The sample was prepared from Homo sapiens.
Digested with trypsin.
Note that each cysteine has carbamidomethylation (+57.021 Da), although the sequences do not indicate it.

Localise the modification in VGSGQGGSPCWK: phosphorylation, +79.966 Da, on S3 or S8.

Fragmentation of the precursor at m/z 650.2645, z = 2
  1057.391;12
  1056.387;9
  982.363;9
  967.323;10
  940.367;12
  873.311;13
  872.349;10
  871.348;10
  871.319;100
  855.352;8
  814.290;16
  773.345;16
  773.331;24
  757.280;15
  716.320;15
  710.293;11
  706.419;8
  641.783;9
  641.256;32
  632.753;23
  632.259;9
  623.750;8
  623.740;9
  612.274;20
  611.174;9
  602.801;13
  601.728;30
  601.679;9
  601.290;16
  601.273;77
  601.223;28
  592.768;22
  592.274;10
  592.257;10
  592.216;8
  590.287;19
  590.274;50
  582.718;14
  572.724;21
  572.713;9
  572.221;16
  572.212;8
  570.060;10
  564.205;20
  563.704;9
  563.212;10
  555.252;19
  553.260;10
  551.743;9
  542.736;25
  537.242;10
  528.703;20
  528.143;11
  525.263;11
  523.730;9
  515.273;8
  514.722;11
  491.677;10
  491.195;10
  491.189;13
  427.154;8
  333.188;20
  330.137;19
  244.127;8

A modification at S8 accounts for y9^2 at 528.703, y6 at 814.290 and y7 at 871.319, whereas one at S3 does not. The location is S8: VGSGQGGS(ph)PCWK.

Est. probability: 99%
Assigned peaks:
* 333.188 = y2
* 590.274 = y4
* 757.280 = y5
* 814.290 = y6
* 871.319 = y7
* 1056.387 = y9
* 528.703 = y9^2
* 572.221 = y10^2
* 244.127 = b3
* 967.323 = b10
* 716.320 = y6-H3PO4
* 773.345 = y7-H3PO4
* 427.154 = y7-H2O^2
* 982.363 = y8-NH3
* 491.189 = y8-H2O^2
* 491.677 = y8-NH3^2
* 563.212 = y10-H2O^2
* 563.704 = y10-NH3^2
* 551.743 = y11-H3PO4^2
* 592.216 = y11-NH3^2
* 612.274 = b8-H3PO4
* 601.273 = precursor-H3PO4^2
* 641.256 = precursor-H2O^2
* 330.137 = internal GSGQ
* 572.724 = y10^2 isotope
* 1057.391 = y9 isotope